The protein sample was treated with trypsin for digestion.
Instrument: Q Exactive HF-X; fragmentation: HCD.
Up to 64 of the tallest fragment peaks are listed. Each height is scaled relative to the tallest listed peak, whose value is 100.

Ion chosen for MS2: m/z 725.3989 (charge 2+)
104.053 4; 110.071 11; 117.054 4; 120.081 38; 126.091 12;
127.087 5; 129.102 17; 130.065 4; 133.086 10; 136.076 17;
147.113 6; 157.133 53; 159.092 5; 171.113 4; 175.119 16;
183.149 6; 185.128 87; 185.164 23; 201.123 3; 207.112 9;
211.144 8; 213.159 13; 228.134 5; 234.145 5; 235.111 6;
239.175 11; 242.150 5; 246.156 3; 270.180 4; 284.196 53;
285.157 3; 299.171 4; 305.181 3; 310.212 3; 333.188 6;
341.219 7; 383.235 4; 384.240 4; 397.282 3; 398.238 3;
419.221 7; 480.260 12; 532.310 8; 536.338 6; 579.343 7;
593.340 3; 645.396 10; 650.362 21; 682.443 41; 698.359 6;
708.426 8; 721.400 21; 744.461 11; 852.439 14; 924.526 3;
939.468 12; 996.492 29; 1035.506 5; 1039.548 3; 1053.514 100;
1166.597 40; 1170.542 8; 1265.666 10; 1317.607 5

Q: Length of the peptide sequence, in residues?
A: 15 residues in total.

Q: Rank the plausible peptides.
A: AIVLGGSMAGLFSAR
Estimated probability: 99%

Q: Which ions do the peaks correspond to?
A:
104.053  imm. M
120.081  imm. F
157.133  a2
171.113  internal LG
175.119  y1
185.128  b2
185.164  internal IV-CO
213.159  internal IV
228.134  internal LGG
242.150  internal AGL
246.156  y2
270.180  internal VLG
284.196  b3
333.188  y3
397.282  b4
480.260  y4
593.340  y5
650.362  y6
721.400  y7
852.439  y8
939.468  y9
996.492  y10
1035.506  y11-H2O
1053.514  y11
1166.597  y12
1265.666  y13

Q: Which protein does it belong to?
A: Secreted protein (SCO6276, Q93S13), residues 9 to 23.

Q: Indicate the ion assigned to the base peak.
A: At m/z 1053.514: y11, corresponding to the last 11 residues (GGSMAGLFSAR), charge 1+.